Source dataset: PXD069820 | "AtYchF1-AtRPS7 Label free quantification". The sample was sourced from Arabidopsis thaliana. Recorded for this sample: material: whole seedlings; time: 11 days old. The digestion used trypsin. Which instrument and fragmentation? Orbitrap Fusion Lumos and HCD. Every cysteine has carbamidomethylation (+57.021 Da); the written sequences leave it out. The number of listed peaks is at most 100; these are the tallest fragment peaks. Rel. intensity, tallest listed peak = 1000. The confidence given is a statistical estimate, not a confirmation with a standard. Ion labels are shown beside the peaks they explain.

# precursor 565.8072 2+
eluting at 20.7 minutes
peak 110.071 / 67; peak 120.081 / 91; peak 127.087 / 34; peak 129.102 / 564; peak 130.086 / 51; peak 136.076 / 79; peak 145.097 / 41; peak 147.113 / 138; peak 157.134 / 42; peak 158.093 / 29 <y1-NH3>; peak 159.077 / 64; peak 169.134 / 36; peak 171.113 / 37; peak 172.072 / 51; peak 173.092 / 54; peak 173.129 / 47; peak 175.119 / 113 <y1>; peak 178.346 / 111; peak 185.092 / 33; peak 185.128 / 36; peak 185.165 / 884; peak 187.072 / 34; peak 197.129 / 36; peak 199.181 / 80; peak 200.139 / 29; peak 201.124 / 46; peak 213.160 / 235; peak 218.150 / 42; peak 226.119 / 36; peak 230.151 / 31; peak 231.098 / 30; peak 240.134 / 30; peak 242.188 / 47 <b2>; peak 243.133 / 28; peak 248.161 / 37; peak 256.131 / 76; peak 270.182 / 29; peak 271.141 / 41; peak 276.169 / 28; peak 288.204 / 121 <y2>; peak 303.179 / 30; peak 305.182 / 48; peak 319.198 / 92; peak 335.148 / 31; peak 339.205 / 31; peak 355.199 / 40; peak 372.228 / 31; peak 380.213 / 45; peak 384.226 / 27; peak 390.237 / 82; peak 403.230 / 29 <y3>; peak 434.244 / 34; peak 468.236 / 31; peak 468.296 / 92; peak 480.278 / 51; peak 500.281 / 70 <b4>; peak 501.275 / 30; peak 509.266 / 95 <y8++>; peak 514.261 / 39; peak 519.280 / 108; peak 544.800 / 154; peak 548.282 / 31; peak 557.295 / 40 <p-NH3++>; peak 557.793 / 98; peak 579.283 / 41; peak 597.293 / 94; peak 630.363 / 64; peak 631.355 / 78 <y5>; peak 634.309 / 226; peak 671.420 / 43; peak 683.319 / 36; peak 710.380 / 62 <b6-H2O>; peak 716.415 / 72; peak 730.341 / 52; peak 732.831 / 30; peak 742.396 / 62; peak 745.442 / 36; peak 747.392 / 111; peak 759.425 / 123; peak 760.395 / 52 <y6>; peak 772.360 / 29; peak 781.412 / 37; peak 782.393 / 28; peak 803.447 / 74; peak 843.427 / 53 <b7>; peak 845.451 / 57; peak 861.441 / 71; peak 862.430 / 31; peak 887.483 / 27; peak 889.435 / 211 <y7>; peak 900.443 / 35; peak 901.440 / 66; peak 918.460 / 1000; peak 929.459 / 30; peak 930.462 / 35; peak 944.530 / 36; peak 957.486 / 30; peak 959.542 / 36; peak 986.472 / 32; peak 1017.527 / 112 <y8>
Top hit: LKEELDDLR
Probability: 0.90
Modified residues: none | Formula: C48H83N13O18 | Calculated mass: 1129.5979 Da | Mass error: +1.7 ppm | Intensity explained: 14% | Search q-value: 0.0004 | Observed mass: 1129.600 Da